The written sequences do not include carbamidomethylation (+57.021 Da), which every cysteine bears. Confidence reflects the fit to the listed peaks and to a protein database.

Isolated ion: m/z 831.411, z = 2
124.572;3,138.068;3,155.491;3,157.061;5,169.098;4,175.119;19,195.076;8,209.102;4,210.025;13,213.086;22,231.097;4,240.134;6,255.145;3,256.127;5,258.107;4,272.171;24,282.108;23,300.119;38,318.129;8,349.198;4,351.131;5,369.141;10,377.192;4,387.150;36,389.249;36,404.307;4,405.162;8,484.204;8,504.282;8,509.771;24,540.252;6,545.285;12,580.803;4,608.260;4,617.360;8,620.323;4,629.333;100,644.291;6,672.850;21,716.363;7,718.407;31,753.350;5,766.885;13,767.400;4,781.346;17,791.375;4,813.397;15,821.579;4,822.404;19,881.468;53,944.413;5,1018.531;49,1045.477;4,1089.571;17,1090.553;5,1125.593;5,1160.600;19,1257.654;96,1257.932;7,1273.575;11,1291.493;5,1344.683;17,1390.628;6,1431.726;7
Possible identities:
#1 (ac)-STSSPAAHYTIDTLR	99%
Formula: C71H112N20O26
Theoretical neutral mass: 1660.8057 Da
Explained intensity: 81%
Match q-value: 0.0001
Order not shown by the fragments: T13-L14
Identified fragments:
m/z 169.098: internal PA
m/z 175.119: y1
m/z 209.102: internal AH
m/z 213.086: b2-H2O
m/z 231.097: b2
m/z 240.134: internal PAA
m/z 256.127: internal SPA
m/z 300.119: b3-H2O
m/z 318.129: b3
m/z 377.192: internal PAAH
m/z 387.150: b4-H2O
m/z 389.249: y3
m/z 405.162: b4
m/z 484.204: b5-H2O
m/z 504.282: y4
m/z 509.771: y8++
m/z 545.285: y9++
m/z 580.803: y10++
m/z 617.360: y5
m/z 620.323: y11-H2O++
m/z 629.333: y11++
m/z 644.291: b7
m/z 672.850: y12++
m/z 716.363: y13++
m/z 718.407: y6
m/z 753.350: a8
m/z 766.885: y14++
m/z 781.346: b8
m/z 822.404: precursor-H2O++
m/z 881.468: y7
m/z 944.413: b9
m/z 1018.531: y8
m/z 1089.571: y9
m/z 1160.600: y10
m/z 1257.654: y11
m/z 1273.575: b12
m/z 1344.683: y12
m/z 1431.726: y13

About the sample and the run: Organisms in this study: Leishmania tarentolae and Trypanosoma cruzi cruzi. The proteins underwent trypsin digestion. Note that the instrument was Q Exactive.